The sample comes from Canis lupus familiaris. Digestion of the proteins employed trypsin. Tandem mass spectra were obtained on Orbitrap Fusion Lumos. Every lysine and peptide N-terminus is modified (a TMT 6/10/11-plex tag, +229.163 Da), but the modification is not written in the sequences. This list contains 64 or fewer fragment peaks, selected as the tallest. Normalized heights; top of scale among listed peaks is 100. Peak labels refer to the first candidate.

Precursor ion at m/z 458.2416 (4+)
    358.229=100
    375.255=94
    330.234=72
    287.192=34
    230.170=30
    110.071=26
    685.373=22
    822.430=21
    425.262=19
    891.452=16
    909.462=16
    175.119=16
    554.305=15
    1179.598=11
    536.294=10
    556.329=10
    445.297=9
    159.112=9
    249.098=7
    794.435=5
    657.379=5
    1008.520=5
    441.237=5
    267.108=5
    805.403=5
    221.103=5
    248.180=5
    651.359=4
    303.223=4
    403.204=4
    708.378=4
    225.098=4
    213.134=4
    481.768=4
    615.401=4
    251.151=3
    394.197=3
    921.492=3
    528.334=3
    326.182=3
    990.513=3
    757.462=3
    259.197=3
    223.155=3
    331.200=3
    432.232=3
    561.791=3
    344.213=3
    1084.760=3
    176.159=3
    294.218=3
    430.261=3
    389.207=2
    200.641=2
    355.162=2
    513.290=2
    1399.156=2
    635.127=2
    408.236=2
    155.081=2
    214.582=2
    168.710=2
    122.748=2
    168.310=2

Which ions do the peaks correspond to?
110.071 is Imm-H, 175.119 is y1, 213.134 is y3++, 230.170 is intact tag, 303.223 is a1, 326.182 is y5++, 355.162 is internal PQE, 403.204 is b5-NH3++, 408.236 is y3-NH3, 425.262 is y3, 528.334 is a3, 536.294 is y4-H2O, 554.305 is y4, 556.329 is b3, 561.791 is b8++, 651.359 is y5, 657.379 is a4, 685.373 is b4, 708.378 is y6, 794.435 is a5, 805.403 is b5-NH3, 822.430 is b5, 891.452 is b6-H2O, 909.462 is b6, 921.492 is y8, 990.513 is b7-H2O, 1179.598 is b9

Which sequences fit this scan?
TPQEHSVNGPEHLR 99%

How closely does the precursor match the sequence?
The error is -0.5 ppm relative to the theoretical m/z of 458.2419.

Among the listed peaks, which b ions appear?
b3, b4, b5, b6, b8 and b9.

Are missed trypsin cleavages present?
No.

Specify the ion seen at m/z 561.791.
mz=561.791; ion=b8++; description=the first 8 residues (TPQEHSVN), charge 2+